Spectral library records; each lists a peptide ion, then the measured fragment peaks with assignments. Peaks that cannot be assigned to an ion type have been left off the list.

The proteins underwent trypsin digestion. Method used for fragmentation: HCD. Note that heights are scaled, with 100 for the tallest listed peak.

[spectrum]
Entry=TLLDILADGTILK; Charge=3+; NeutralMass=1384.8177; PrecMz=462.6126
             m/z (Th)    Relative intensity                 label
              129.103                    19                y1-H2O
              130.086                     6                y1-NH3
              147.113                    21                    y1
              157.133                     5        internal-LA-CO
              185.129                     4           internal-LA
              187.071                     6           internal-AD
              187.144                   100                  y3++
              197.128                     7                b2-H2O
              199.181                    12        internal-LL-CO
              201.123                    15        internal-LD-CO
              215.139                    71                    b2
              227.175                    12           internal-LL
              229.118                    16           internal-LD
              242.187                     4                y2-H2O
              254.150                    13      internal-GTI-H2O
              256.093                     6      internal-DGT-H2O
              260.197                    46                    y2
              272.161                     6          internal-GTI
              274.103                    17          internal-DGT
              310.213                     7                b3-H2O
              328.224                    12                    b3
              342.202                    23          internal-LLD
              345.141                    13         internal-ADGT
              373.282                     6                    y3
              387.188                     7         internal-DGTI
              425.238                    33                b4-H2O
              443.250                    69                    b4
              528.340                    14                    a5
              531.350                    38                    y5
              538.323                    20                b5-H2O
              556.333                    19                    b5
              628.366                     6                y6-H2O
              646.379                    39                    y6
              699.401                     6                y7-H2O
              717.414                    62                    y7
              830.502                     4                    y8
Reliability: confident

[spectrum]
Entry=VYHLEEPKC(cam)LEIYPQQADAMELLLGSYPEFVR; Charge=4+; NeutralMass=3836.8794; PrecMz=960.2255
             m/z (Th)    Relative intensity                 label
              104.053                     5            immonium M
              110.072                     5            immonium H
              120.081                    10            immonium F
              136.076                    14            immonium Y
              171.113                     2           internal-LG
              175.119                    11                    y1
              199.180                     5        internal-LL-CO
              215.139                     5        internal-LE-CO
              226.119                     7           internal-PQ
              226.155                     2           internal-PK
              227.102                     4           internal-EP
              227.176                     6           internal-LL
              243.133                     4           internal-LE
              261.091                     9           internal-ME
              274.187                     2                    y2
              315.130                     2          internal-QAD
              324.179                     2                  y5++
              354.177                    10          internal-PQQ
              374.172                     7          internal-MEL
              400.198                    11                    b3
              421.255                     6                    y3
              425.214                     7         internal-PQQA
              513.282                     4                    b4
              540.241                    14        internal-PQQAD
              550.299                     2                    y4
              611.279                     7       internal-PQQADA
              642.323                     6                    b5
              647.351                    40                    y5
              771.367                    17                    b6
              810.416                    22                    y6
              897.447                    26                    y7
              936.455                     5                y8-H2O
              954.468                   100                    y8
             1067.553                    33                    y9
             1180.635                    11                   y10
Reliability: confident

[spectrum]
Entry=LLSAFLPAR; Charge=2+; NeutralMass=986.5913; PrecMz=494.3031
             m/z (Th)    Relative intensity                 label
              112.087                     1        immonium R-NH3
              120.081                    24            immonium F
              131.082                     4        internal-SA-CO
              141.102                     3        internal-PA-CO
              157.109                     1                y1-H2O
              158.092                     4                y1-NH3
              159.077                     3           internal-SA
              169.097                     4           internal-PA
              173.128                     3        internal-LS-CO
              175.119                    18                    y1
              183.113                     6       internal-LS-H2O
              183.150                     2        internal-LP-CO
              191.118                     2        internal-AF-CO
              199.181                    65                    a2
              201.124                     9           internal-LS
              211.144                     1           internal-LP
              219.113                     3           internal-AF
              227.176                    19                    b2
              233.165                     5        internal-FL-CO
              261.159                     1           internal-FL
              282.181                     3          internal-LPA
              288.134                     1      internal-SAF-H2O
              296.197                     5                b3-H2O
              306.145                     8          internal-SAF
              314.207                     3                    b3
              326.183                    18                y3-NH3
              343.209                    21                    y3
              367.234                     3                b4-H2O
              419.228                     1         internal-LSAF
              439.266                     3                y4-NH3
              456.293                    14                    y4
              603.362                    23                    y5
              674.398                    14                    y6
              743.420                     1                y7-H2O
              761.431                   100                    y7
              874.517                     8                    y8
Reliability: confident